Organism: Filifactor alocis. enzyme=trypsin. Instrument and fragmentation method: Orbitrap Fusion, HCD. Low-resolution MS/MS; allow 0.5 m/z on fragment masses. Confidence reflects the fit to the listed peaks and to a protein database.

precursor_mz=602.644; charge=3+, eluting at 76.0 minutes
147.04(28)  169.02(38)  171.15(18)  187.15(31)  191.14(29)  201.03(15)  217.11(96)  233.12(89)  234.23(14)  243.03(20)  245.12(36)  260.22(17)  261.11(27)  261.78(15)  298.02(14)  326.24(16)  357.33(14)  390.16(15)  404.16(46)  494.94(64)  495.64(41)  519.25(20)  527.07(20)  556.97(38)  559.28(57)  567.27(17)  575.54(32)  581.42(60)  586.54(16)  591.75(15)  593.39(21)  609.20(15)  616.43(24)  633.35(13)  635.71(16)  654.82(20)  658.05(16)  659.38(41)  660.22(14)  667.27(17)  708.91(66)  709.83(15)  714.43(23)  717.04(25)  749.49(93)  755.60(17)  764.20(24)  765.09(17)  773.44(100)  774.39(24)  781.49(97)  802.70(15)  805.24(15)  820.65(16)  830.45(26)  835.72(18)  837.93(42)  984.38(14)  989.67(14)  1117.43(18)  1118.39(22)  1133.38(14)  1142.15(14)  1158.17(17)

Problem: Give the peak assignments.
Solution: y1 (147.04) | y2 (260.22) | y4 (404.16) | y5 (519.25) | y10 (1117.43) | y10++ (559.28) | y12++ (659.38) | y13++ (708.91) | y14++ (773.44) | b2 (261.11) | b3 (390.16) | a2 (233.12) | b2-H2O or y2-NH3 (243.03)

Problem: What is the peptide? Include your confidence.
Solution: M[+15.9949]IEVSIPVRMDDGSLK (98%)